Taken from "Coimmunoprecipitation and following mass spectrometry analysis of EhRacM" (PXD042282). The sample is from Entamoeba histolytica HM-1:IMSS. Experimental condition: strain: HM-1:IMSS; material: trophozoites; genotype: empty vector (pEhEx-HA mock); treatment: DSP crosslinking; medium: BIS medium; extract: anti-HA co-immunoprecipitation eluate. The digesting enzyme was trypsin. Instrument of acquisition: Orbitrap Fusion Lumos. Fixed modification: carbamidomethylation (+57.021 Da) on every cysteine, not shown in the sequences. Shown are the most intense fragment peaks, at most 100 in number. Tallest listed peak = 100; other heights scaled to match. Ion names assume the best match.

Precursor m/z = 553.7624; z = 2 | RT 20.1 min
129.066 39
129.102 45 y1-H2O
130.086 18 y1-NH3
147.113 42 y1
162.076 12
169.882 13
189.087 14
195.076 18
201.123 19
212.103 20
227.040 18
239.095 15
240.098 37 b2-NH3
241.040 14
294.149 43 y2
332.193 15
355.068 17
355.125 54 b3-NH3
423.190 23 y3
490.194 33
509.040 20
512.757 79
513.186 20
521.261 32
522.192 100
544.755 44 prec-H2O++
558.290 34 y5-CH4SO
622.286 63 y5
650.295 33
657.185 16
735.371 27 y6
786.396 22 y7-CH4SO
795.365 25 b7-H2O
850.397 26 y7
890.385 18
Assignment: QQDIAQEM(ox)K (secure)
Chemical formula: C44H75N13O18S; Calculated mass: 1105.5074 Da; Intensity explained: 47%; Cleavages seen: 6 of 8; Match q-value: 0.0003; Taxon: Entamoeba histolytica; Measured neutral mass: 1105.510 Da